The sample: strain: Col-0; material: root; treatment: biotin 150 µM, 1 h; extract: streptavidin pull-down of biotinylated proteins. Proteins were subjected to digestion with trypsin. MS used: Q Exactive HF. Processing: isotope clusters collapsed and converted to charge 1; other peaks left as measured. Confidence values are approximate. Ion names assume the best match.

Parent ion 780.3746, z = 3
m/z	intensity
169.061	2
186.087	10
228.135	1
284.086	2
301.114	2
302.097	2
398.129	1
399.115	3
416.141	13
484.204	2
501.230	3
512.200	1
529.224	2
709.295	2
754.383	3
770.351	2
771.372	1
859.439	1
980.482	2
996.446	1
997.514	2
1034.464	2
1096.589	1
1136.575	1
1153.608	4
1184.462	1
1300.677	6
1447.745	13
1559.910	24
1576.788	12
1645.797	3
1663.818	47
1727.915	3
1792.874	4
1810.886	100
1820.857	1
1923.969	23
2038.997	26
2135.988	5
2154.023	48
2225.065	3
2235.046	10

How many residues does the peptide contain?
22 residues.

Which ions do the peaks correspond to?
754.38 [y8], 997.51 [y10], 1096.59 [y11], 1153.61 [y12], 1300.68 [y13], 1447.75 [y14], 1576.79 [y15], 1663.82 [y16], 1810.89 [y17], 1923.97 [y18], 2039.00 [y19], 2154.02 [y20], 2225.07 [y21], 186.09 [b2], 301.11 [b3], 416.14 [b4], 529.22 [b5], 1034.46 [b20²⁺], 980.48 [y10-NH3], 1136.58 [y12-NH3], 1645.80 [y16-H2O], 1792.87 [y17-H2O], 169.06 [b2-NH3], 284.09 [b3-NH3], 398.13 [b4-H2O], 399.12 [b4-NH3], 512.20 [b5-NH3], 501.23 [a5], 302.10 [int ADD]

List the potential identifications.
NADDIFSEFFGVSRPSGPSGPR 0.99

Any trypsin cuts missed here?
The peptide contains none.